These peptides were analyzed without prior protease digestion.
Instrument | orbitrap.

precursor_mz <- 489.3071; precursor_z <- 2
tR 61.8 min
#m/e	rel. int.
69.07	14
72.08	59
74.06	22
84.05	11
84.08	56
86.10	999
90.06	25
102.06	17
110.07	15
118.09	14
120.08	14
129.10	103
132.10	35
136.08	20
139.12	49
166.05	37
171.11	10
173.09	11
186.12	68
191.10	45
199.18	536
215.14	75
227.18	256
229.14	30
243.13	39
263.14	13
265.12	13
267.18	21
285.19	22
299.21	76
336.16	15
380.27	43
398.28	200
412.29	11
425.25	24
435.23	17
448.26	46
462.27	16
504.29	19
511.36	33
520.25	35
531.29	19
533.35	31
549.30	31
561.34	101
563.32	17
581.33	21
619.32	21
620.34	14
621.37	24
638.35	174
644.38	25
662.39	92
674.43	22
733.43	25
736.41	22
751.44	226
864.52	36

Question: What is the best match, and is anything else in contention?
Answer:
  ILIGKVYTA - secure

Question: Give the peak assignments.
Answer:
90.06 → y1
191.10 → y2
581.33 → y5
638.35 → y6
751.44 → y7
864.52 → y8
227.18 → b2
173.09 → y2-18
435.23 → y4-18
563.32 → y5-18
620.34 → y6-18
733.43 → y7-18
199.18 → a2
171.11 → int IG
186.12 → int GK
263.14 → int VY
265.12 → int YT
285.19 → int GKV
299.21 → int IGK
398.28 → int IGKV
412.29 → int LIGK
448.26 → int GKVY
72.08 → Imm-V
74.06 → Imm-T
84.08 → Imm-K-17
86.10 → Imm-L/I
136.08 → Imm-Y

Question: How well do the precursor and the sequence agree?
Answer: Since the calculated m/z is 489.3051, the error works out to +4.0 ppm.

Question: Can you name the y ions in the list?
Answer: y1, y2, y5, y6, y7 and y8.

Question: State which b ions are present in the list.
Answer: b2.